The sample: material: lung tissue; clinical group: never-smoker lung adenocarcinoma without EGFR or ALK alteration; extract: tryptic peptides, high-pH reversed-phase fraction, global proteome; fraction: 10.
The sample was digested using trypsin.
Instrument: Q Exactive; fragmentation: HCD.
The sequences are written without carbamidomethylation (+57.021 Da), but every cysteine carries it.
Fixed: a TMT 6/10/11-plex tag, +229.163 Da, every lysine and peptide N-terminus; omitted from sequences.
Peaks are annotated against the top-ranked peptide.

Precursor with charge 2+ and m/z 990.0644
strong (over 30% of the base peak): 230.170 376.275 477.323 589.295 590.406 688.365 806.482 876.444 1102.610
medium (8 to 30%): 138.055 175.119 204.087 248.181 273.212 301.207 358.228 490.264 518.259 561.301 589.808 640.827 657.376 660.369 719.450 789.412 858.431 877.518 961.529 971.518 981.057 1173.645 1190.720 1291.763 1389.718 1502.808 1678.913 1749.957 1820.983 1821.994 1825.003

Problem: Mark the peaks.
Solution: whole tag at 230.170; a(1) at 273.212; b(1) at 301.207; b(2) at 358.228; y(1) at 376.275; y(2) at 477.323; a(3) at 490.264; b(3) at 518.259; a(4) at 561.301; b(4) at 589.295; y(3) at 590.406; a(5) at 660.369; b(5) at 688.365; y(4) at 719.450; b(6) at 789.412; y(5) at 806.482; b(7)-H2O at 858.431; b(7) at 876.444; y(6) at 877.518; b(8)-H2O at 971.518; p-H2O++ at 981.057; b(9) at 1102.610; b(10) at 1173.645; y(9) at 1190.720; y(10) at 1291.763; b(12) at 1389.718; b(13) at 1502.808; y(14) at 1678.913

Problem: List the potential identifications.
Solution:
1. AGCAVTSLLASELTK, 0.99

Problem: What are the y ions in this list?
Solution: y1, y2, y3, y4, y5, y6, y9, y10 and y14.

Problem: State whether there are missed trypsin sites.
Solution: No site was missed.